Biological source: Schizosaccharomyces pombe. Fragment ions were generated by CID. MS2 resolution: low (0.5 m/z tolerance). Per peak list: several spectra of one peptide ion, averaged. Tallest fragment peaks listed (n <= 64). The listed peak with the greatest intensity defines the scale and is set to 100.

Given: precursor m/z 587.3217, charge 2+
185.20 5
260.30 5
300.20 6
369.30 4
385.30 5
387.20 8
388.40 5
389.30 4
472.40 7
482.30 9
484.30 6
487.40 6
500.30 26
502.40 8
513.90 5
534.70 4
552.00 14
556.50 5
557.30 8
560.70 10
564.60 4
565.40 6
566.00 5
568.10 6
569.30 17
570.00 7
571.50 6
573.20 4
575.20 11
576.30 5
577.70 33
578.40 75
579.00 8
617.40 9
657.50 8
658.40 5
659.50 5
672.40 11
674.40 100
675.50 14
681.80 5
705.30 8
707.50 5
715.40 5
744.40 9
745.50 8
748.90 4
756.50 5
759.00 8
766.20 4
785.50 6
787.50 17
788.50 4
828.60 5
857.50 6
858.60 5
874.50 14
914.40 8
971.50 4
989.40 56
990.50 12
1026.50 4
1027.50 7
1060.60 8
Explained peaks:
| m/z | ion |
|---|---|
| 260.30 | y2 |
| 389.30 | y3 |
| 502.40 | y4 |
| 617.40 | y5 |
| 674.40 | y6 |
| 787.50 | y7 |
| 874.50 | y8 |
| 989.40 | y9 |
| 1060.60 | y10 |
| 185.20 | b2 |
| 300.20 | b3 |
| 387.20 | b4 |
| 500.30 | b5 |
| 557.30 | b6 |
| 672.40 | b7 |
| 785.50 | b8 |
| 914.40 | b9 |
| 1027.50 | b10 |
| 484.30 | y4-H2O |
| 857.50 | y8-NH3 |
| 971.50 | y9-H2O |
| 369.30 | b4-H2O |
| 482.30 | b5-H2O |
| 578.40 | precursor-H2O++ |
| 675.50 | y6 iso1 |
| 788.50 | y7 iso1 |
| 990.50 | y9 iso1 |
Suggested sequence: IADSLGDLELK
ID confidence: 99%
Molecular formula: C51H88N12O19 | Theoretical neutral mass: 1172.6289 Da | Intensity explained: 63% | Backbone bonds with an ion: 10 of 10 | Source protein: Probable coatomer subunit beta' (sec27, O42937) | Organism: Schizosaccharomyces pombe | Stretches of unproven order: none